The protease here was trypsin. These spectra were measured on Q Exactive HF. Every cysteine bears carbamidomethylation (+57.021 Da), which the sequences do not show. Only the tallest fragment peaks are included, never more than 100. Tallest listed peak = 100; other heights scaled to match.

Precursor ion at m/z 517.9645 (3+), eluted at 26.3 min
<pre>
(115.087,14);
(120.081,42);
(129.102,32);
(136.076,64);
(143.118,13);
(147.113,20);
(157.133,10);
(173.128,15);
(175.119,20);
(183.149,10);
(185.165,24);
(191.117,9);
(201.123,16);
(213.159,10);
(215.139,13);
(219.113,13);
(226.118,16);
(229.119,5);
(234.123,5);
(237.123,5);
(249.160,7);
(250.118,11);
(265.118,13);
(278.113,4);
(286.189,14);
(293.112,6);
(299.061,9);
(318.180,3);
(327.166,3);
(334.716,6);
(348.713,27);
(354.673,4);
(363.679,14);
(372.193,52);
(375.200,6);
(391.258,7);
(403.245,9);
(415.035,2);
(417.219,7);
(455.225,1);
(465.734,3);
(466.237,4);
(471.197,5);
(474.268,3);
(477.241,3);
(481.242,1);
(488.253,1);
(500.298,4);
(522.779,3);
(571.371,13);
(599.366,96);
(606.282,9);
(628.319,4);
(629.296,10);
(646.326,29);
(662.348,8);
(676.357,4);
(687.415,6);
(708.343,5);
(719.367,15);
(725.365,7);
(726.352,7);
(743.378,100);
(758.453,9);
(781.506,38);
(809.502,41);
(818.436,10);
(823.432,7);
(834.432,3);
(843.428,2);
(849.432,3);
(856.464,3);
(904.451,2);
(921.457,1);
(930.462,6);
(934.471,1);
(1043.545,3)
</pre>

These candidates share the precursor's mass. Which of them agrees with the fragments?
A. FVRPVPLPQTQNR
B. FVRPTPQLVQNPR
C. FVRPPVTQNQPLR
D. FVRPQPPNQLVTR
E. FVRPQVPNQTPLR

A fits best. Counting the matched b and y ions gives 11 for A, 3 for B, 5 for C, 3 for D and 3 for E.

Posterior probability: 0.99
Interpreted peaks: 120.081 F immonium | 175.119 y1 | 226.118 internal-PQ | 327.166 internal-PQT | 348.713 b6(2+) | 363.679 y6-NH3(2+) | 372.193 y6(2+) | 403.245 b3 | 417.219 y3 | 455.225 internal-PQTQ | 500.298 b4 | 571.371 a5 | 599.366 b5 | 628.319 y5-H2O | 629.296 y5-NH3 | 646.326 y5 | 725.365 y6-H2O | 726.352 y6-NH3 | 743.378 y6 | 781.506 a7 | 809.502 b7 | 856.464 y7